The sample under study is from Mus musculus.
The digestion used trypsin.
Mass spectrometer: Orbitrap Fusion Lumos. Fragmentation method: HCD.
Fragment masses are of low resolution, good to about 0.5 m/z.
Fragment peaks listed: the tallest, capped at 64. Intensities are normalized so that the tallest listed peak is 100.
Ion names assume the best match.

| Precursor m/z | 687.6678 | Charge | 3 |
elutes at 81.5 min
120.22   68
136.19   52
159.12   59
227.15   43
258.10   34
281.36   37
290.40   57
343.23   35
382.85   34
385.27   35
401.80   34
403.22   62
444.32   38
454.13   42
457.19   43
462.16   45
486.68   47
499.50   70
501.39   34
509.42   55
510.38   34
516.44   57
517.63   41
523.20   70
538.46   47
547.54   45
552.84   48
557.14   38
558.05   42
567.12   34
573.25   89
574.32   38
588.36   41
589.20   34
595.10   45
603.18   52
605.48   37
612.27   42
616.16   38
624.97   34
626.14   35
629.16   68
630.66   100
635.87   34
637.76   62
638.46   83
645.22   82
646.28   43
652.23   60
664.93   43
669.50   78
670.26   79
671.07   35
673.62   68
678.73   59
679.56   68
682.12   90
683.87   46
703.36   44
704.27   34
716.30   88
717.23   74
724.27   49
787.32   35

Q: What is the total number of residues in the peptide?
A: Its length is 18 residues.

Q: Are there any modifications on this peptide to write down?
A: Yes. Mods: carbamidomethylation on C5.

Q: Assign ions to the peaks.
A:
- 403.22: y3 +LDR
- 516.44: y4 +L
- 645.22: y5 +E
- 716.30: y6 +A
- 787.32: y7 +A
- 509.42: b9^2
- 573.25: b10^2 +Q
- 637.76: b11^2 +E
- 120.22: F immonium
- 159.12: W immonium

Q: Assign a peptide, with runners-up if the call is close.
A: LGPAC(+57.02)FANWQEAAELLDR
Posterior probability: 0.99
Not ruled out: nothing close

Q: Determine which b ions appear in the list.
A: b9, b10 and b11.

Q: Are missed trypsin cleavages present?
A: No missed cleavages.

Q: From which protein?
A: Nucleoredoxin-like protein 1 (Nxnl1, Q8VC33), residues 144 to 161.

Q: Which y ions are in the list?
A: y3, y4, y5, y6 and y7.